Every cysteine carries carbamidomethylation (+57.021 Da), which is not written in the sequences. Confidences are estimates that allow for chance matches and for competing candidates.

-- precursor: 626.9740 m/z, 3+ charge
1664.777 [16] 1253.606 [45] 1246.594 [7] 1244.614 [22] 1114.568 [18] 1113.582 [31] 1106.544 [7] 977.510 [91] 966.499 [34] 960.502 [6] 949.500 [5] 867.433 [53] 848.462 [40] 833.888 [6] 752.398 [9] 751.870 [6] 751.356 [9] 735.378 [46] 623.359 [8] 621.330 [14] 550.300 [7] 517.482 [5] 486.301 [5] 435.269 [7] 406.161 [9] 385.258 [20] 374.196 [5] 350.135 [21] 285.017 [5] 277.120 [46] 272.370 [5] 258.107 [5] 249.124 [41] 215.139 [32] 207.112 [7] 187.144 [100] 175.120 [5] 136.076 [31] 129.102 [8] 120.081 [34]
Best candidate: TLYADAMFVDEHTPLR - 0.99
Matched intensity: 55%
Bonds covered: 11 of 15
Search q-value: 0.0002
Protein: Leukocyte elastase inhibitor-like isoform X1 (LOC113497357, A0A7E5VWM7)
Species: Trichoplusia ni
Observed mass: 1877.900 Da
Order taken from the database: T1-L2, A4-A6, P14-L15
Assigned peaks: Imm-F at 120.081 | Imm-Y at 136.076 | y1 at 175.120 | a2 at 187.144 | b2 at 215.139 | internal ADA at 258.107 | internal YAD at 350.135 | y3 at 385.258 | y4 at 486.301 | y5 at 623.359 | y6-NH3 at 735.378 | y13²⁺ at 751.356 | y6 at 752.398 | y7 at 867.433 | y8 at 966.499 | y9 at 1113.582 | y10 at 1244.614 | y14 at 1664.777

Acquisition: Species in the dataset: Spodoptera frugiperda and Trichoplusia ni. Recorded for this sample: strain: High Five; material: cells; extract: tryptic peptides, high pH reversed-phase prefractionated; method: MaxQuant Andromeda peak list, HCD FTMS. Protein digestion was performed with trypsin. Fragments with a clear isotope pattern were recalculated as singly charged ions.